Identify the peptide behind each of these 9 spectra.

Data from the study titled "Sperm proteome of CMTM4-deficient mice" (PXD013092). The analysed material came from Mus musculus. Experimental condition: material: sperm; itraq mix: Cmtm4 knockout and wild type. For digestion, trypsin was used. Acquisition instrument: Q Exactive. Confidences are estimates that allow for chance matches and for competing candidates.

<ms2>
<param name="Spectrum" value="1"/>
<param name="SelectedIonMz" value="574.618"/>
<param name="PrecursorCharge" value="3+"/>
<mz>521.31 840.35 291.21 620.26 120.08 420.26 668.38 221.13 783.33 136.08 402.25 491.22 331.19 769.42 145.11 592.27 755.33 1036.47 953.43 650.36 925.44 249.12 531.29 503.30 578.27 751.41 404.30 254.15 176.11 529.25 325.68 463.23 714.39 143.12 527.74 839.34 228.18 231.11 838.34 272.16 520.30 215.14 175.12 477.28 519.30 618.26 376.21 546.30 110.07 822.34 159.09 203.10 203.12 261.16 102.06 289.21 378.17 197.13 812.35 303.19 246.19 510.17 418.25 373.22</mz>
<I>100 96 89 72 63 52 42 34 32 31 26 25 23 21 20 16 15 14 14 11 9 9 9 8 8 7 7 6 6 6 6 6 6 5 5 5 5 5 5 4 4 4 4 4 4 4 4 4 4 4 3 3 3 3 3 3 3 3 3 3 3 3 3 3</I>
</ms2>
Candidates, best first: {"[iTRAQ4plex]-WC[Carbamidomethyl]EYGLTFTEK[iTRAQ4plex]": "99%"}
Explained intensity: 89%; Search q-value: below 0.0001; Order not shown by the fragments: none
What each peak is:
291.21 y1
420.26 y2
521.31 y3
261.16 y3++
668.38 y4
769.42 y5
331.19 b1
491.22 b2
620.26 b3
783.33 b4
840.35 b5
953.43 b6
402.25 y2-H2O
503.30 y3-H2O
650.36 y4-H2O
325.68 y4-H2O++
751.41 y5-H2O
376.21 y5-H2O++
822.34 b5-H2O
1036.47 b7-H2O
303.19 a1
463.23 a2
592.27 a3
755.33 a4
812.35 a5
925.44 a6
197.13 internal-LT-H2O
215.14 internal-LT
221.13 internal-TF-CO
231.11 internal-TF-H2O
249.12 internal-TF
254.15 internal-GLT-H2O
272.16 internal-GLT
378.17 internal-FTE
510.17 internal-C[Carbamidomethyl]EYG
102.06 imm. E
120.08 imm. F
136.08 imm. Y
159.09 imm. W
145.11 tag ion

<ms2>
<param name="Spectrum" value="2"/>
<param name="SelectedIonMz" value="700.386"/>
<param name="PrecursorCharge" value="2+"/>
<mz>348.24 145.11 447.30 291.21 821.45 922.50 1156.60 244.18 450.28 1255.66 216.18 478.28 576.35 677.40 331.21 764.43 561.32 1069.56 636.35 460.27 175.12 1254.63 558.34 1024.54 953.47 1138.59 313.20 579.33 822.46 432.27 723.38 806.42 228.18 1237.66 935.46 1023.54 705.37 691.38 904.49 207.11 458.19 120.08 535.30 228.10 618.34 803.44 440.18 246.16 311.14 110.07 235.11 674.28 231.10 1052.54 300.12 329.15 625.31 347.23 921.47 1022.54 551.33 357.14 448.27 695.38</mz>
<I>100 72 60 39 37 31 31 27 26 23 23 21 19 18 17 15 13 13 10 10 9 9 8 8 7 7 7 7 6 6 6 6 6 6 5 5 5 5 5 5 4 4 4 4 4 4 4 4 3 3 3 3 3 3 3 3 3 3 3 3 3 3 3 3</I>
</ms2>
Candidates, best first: {"[iTRAQ4plex]-VSFTGSTEVGK[iTRAQ4plex]": "99%"}
Explained intensity: 85%; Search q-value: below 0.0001; Order not shown by the fragments: none
What each peak is:
291.21 y1
348.24 y2
447.30 y3
576.35 y4
677.40 y5
764.43 y6
821.45 y7
922.50 y8
1069.56 y9
1156.60 y10
244.18 b1
331.21 b2
478.28 b3
579.33 b4
636.35 b5
723.38 b6
953.47 b8
1052.54 b9
558.34 y4-H2O
803.44 y7-H2O
904.49 y8-H2O
1138.59 y10-H2O
313.20 b2-H2O
460.27 b3-H2O
561.32 b4-H2O
618.34 b5-H2O
705.37 b6-H2O
806.42 b7-H2O
935.46 b8-H2O
216.18 a1
450.28 a3
551.33 a4
695.38 a6
1024.54 a9
691.38 parent-H2O++
207.11 internal-SF-CO
231.10 internal-TE
235.11 internal-SF
120.08 imm. F
145.11 tag ion

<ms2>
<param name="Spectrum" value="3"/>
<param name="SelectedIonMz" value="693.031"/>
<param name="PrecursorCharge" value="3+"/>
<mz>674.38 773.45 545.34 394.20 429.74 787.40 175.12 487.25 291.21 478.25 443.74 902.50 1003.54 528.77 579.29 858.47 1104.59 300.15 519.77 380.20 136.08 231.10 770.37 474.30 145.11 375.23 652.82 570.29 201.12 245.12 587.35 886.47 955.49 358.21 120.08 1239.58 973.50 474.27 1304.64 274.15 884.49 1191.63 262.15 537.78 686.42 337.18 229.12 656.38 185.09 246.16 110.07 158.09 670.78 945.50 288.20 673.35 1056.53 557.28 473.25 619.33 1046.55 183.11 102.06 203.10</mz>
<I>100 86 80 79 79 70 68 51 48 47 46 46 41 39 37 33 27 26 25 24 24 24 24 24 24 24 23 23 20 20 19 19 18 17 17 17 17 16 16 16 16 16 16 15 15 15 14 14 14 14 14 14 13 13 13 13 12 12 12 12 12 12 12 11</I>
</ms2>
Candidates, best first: {"[iTRAQ4plex]-WRGENVSTTEVEAVLSR": "98%"}
Explained intensity: 76%; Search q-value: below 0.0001; Order not shown by the fragments: W1-E4
What each peak is:
175.12 y1
262.15 y2
375.23 y3
474.30 y4
545.34 y5
674.38 y6
773.45 y7
902.50 y8
1003.54 y9
1104.59 y10
1191.63 y11
673.35 b4
337.18 b4++
787.40 b5
394.20 b5++
886.47 b6
443.74 b6++
973.50 b7
487.25 b7++
537.78 b8++
1304.64 b10
652.82 b10++
158.09 y1-NH3
245.12 y2-NH3
358.21 y3-NH3
656.38 y6-H2O
884.49 y8-H2O
770.37 b5-NH3
955.49 b7-H2O
478.25 b7-H2O++
1056.53 b8-H2O
528.77 b8-H2O++
579.29 b9-H2O++
858.47 a6
945.50 a7
183.11 internal-LS-H2O
185.09 internal-TT-H2O
201.12 internal-LS
203.10 internal-TT
229.12 internal-EV
231.10 internal-TE
300.15 internal-VEA
102.06 imm. E
145.11 tag ion

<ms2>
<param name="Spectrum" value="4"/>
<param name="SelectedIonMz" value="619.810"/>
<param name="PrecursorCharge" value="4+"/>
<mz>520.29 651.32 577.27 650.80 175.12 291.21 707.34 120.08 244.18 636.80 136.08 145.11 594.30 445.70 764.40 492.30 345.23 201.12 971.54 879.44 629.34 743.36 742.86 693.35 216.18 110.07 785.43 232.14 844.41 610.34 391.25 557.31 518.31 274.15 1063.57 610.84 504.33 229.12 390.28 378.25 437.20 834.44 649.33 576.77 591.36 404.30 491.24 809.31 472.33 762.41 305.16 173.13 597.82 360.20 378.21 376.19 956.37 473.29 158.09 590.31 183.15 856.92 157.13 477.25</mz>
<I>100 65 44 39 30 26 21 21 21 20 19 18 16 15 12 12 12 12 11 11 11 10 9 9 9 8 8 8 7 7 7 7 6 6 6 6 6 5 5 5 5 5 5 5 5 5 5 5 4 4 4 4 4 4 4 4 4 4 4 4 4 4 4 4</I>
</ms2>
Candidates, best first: {"[iTRAQ4plex]-SIPDGTEHGDFLALDLGGTNFR": "99%"}
Explained intensity: 49%; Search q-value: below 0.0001; Order not shown by the fragments: P3-D4, G5-E7, G9-D10, G18-F21
What each peak is:
175.12 y1
594.30 y5
651.32 y6
764.40 y7
879.44 y8
232.14 b1
345.23 b2
557.31 b4
844.41 b7
491.24 b8++
577.27 b10++
650.80 b11++
707.34 b12++
742.86 b13++
856.92 b15++
158.09 y1-NH3
305.16 y2-NH3
201.12 internal-LD-CO
229.12 internal-LD
376.19 internal-DFL
110.07 imm. H
120.08 imm. F
145.11 tag ion
743.36 b13++ iso1

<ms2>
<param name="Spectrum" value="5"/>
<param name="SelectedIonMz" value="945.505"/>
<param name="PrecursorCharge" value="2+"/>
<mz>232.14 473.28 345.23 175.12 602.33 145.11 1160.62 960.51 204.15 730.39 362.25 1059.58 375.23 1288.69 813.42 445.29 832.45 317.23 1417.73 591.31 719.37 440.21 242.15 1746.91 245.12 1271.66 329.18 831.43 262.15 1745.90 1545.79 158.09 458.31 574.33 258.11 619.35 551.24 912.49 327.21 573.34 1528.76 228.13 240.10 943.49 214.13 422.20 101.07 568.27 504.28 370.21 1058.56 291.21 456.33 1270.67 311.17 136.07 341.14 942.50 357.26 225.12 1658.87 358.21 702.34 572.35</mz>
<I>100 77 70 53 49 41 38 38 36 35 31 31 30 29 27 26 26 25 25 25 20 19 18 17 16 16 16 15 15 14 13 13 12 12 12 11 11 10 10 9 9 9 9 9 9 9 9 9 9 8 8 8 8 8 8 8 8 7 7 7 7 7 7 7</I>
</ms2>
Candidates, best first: {"[iTRAQ4plex]-SLQEQTVQLQSELSR": "99%"}
Explained intensity: 84%; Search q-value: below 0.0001; Order not shown by the fragments: none
What each peak is:
175.12 y1
262.15 y2
375.23 y3
504.28 y4
591.31 y5
719.37 y6
832.45 y7
960.51 y8
1059.58 y9
1160.62 y10
1288.69 y11
1417.73 y12
1545.79 y13
1658.87 y14
232.14 b1
345.23 b2
473.28 b3
602.33 b4
730.39 b5
831.43 b6
1058.56 b8
158.09 y1-NH3
245.12 y2-NH3
358.21 y3-NH3
702.34 y6-NH3
942.50 y8-H2O
943.49 y8-NH3
1270.67 y11-H2O
1271.66 y11-NH3
1528.76 y13-NH3
327.21 b2-H2O
813.42 b6-H2O
912.49 b7-H2O
204.15 a1
317.23 a2
445.29 a3
574.33 a4
228.13 internal-VQ
240.10 internal-QE-H2O
242.15 internal-LQ
258.11 internal-QE
311.17 internal-QTV-H2O
329.18 internal-QTV
370.21 internal-QLQ
101.07 imm. Q
145.11 tag ion

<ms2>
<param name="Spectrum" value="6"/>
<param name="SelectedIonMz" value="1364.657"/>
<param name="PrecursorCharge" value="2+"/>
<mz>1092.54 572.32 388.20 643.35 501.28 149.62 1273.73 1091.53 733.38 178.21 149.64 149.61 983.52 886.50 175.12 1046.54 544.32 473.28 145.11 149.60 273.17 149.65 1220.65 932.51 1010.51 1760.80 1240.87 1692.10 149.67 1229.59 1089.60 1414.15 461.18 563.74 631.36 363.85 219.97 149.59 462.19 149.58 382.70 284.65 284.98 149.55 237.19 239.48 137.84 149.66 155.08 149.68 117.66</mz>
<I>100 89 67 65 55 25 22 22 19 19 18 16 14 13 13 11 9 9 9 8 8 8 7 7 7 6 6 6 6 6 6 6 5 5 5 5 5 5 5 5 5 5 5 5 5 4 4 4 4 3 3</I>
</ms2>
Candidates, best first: {"[iTRAQ4plex]-QDLAAIPDFQSGAMENWGLTTYR": "90%"}
Explained intensity: 44%; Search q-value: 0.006; Order not shown by the fragments: I6-D8, F9-E15, N16-Y22
What each peak is:
175.12 y1
1010.51 y8
1760.80 y15
273.17 b1
388.20 b2
501.28 b3
572.32 b4
643.35 b5
473.28 a3
544.32 a4
145.11 tag ion

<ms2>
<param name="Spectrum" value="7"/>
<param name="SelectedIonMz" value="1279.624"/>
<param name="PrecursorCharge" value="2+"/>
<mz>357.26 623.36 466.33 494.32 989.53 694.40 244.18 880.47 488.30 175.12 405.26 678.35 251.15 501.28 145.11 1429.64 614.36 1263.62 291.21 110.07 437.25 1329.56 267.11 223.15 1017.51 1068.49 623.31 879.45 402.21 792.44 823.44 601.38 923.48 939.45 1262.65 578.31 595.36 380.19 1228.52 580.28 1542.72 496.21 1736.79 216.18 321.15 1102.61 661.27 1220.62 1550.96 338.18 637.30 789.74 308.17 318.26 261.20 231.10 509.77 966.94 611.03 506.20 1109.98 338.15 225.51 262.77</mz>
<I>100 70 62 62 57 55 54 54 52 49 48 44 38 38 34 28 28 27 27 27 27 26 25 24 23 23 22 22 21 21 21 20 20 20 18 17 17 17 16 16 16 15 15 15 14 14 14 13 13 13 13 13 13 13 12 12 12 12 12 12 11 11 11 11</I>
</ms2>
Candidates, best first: {"[iTRAQ4plex]-VLHEAEGHIVTC[Carbamidomethyl]ETNTGEVYR": "99%"}
Explained intensity: 60%; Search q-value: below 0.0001; Order not shown by the fragments: I9-V10, T14-T16, G17-E18
What each peak is:
175.12 y1
338.18 y2
437.25 y3
623.31 y5
939.45 y8
1068.49 y9
1228.52 y10
1329.56 y11
244.18 b1
357.26 b2
494.32 b3
623.36 b4
694.40 b5
823.44 b6
880.47 b7
1017.51 b8
321.15 y2-NH3
216.18 a1
466.33 a3
595.36 a4
989.53 a8
223.15 internal-LH-CO
231.10 internal-ET
251.15 internal-LH
267.11 internal-HE
308.17 internal-GHI
338.15 internal-HEA
380.19 internal-LHE
110.07 imm. H
145.11 tag ion

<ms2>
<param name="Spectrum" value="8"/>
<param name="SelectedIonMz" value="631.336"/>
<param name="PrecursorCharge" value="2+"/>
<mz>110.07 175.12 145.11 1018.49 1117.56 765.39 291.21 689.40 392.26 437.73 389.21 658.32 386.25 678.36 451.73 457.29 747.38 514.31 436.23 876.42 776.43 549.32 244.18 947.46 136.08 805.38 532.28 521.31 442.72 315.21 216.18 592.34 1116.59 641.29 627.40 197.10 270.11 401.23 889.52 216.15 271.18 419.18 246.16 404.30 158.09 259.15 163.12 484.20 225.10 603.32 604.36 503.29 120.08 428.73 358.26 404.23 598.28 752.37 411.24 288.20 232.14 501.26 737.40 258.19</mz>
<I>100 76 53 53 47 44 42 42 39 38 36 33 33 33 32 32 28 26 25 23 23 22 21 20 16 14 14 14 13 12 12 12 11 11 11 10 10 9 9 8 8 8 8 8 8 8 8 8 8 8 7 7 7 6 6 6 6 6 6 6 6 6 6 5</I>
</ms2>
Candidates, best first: {"[iTRAQ4plex]-VAAAFPGDVDR": "99%"}
Explained intensity: 37%; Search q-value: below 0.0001; Order not shown by the fragments: P6-D8, V9-D10
What each peak is:
175.12 y1
389.21 y3
658.32 y6
805.38 y7
876.42 y8
947.46 y9
1018.49 y10
244.18 b1
315.21 b2
386.25 b3
457.29 b4
604.36 b5
158.09 y1-NH3
641.29 y6-NH3
216.18 a1
358.26 a3
270.11 internal-PGD
484.20 internal-PGDVD
120.08 imm. F
145.11 tag ion

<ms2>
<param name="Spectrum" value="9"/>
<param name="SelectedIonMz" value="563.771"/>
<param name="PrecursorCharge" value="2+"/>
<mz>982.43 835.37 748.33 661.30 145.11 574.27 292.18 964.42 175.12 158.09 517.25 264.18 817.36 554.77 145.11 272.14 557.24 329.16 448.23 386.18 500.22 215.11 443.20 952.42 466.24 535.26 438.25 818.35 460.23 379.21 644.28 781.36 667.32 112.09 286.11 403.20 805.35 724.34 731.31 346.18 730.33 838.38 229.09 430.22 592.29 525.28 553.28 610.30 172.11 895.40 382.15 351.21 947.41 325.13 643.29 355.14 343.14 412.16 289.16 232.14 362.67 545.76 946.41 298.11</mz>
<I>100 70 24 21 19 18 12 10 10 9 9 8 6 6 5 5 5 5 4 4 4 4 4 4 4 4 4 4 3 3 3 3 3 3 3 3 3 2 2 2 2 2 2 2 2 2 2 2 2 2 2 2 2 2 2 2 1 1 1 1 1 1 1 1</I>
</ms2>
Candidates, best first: {"[iTRAQ4plex]-FSSSGGGGGGGR": "99%"}
Explained intensity: 69%; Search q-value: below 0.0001; Order not shown by the fragments: none
What each peak is:
175.12 y1
232.14 y2
289.16 y3
346.18 y4
403.20 y5
460.23 y6
517.25 y7
574.27 y8
661.30 y9
748.33 y10
835.37 y11
292.18 b1
379.21 b2
466.24 b3
553.28 b4
610.30 b5
667.32 b6
724.34 b7
781.36 b8
838.38 b9
895.40 b10
952.42 b11
158.09 y1-NH3
215.11 y2-NH3
272.14 y3-NH3
329.16 y4-NH3
386.18 y5-NH3
443.20 y6-NH3
500.22 y7-NH3
557.24 y8-NH3
643.29 y9-H2O
644.28 y9-NH3
730.33 y10-H2O
731.31 y10-NH3
817.36 y11-H2O
448.23 b3-H2O
535.26 b4-H2O
592.29 b5-H2O
264.18 a1
351.21 a2
438.25 a3
525.28 a4
554.77 parent-H2O++
229.09 internal-GGGG
112.09 imm. R-NH3
145.11 tag ion